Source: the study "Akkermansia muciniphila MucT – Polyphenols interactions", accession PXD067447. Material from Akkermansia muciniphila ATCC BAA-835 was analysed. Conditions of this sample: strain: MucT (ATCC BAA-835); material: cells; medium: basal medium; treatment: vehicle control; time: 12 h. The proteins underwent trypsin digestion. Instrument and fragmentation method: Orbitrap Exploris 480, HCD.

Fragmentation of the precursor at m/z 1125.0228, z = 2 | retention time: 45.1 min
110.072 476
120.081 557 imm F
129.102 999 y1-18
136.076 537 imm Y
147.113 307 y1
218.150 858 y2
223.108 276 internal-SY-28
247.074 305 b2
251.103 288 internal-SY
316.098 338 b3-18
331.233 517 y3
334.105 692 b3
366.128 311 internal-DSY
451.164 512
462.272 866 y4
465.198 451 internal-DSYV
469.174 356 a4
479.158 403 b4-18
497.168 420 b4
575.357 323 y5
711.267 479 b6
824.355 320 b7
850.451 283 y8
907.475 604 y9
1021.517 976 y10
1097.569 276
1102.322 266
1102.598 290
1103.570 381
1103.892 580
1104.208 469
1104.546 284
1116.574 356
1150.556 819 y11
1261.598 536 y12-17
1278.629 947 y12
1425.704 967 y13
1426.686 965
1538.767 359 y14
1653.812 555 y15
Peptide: MDSYVDLFQENGGSMIMIAK (very high)
Mods: none
Molecular formula: C97H153N23O32S3
Calculated mass: 2248.0214 Da
Error: +4.3 ppm
Backbone bonds with an ion: 16 of 19
Order taken from the database: M1-D2, G13-M15